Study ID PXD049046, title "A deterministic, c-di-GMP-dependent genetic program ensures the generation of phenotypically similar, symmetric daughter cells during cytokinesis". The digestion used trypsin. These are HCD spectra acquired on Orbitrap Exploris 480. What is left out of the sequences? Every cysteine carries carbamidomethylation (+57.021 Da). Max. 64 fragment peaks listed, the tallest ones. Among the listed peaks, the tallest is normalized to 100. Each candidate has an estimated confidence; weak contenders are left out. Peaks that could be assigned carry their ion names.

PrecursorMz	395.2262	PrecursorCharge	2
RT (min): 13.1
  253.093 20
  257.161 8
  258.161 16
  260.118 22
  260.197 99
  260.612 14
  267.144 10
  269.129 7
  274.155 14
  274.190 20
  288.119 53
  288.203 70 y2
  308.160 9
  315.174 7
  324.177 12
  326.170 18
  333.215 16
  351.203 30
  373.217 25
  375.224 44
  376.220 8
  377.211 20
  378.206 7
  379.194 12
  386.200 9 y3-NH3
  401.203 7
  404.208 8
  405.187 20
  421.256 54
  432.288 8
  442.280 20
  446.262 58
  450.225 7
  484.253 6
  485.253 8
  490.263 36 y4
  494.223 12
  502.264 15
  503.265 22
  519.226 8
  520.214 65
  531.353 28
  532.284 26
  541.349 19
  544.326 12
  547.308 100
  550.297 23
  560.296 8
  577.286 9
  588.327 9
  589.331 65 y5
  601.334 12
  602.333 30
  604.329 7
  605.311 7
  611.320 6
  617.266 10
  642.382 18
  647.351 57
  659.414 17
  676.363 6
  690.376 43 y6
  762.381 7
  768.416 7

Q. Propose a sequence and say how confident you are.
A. VTVSDLR
Certainty: probable
Lower-ranked matches: none in contention
Probably mixed in: QGVHDPEFVR (3+), giving y2 274.190, y3 421.256, y4 550.297, y5 647.351, y6 762.381